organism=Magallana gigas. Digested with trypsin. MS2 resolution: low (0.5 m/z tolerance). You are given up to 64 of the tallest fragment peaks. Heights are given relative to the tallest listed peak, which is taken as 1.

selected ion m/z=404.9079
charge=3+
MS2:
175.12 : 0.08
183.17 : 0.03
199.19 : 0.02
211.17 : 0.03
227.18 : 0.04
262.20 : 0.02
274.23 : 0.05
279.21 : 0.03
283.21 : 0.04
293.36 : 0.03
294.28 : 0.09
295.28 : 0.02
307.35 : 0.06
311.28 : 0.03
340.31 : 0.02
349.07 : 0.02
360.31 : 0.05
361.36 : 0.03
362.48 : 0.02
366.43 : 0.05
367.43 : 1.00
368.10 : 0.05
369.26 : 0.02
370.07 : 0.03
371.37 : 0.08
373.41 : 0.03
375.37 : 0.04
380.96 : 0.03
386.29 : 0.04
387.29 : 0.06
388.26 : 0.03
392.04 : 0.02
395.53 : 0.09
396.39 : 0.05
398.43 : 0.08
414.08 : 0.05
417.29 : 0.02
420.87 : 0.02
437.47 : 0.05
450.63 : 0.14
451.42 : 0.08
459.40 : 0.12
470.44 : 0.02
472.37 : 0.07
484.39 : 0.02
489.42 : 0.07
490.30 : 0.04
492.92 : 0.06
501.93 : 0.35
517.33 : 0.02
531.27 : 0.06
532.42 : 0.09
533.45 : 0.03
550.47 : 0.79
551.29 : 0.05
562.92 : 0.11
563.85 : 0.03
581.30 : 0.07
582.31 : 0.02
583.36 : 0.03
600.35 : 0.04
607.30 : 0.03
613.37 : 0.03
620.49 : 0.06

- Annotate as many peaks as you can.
  175.12 is y1, 211.17 is b2, 367.43 is y9^3, 417.29 is y3, 501.93 is y8^2, 550.47 is y9^2, 600.35 is b5, 613.37 is y5

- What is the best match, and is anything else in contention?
  LPELFPVNKR (firm, 99%)

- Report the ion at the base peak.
  You are looking at y9^3 at m/z 367.43, which corresponds to the last 9 residues (PELFPVNKR), charge 3+.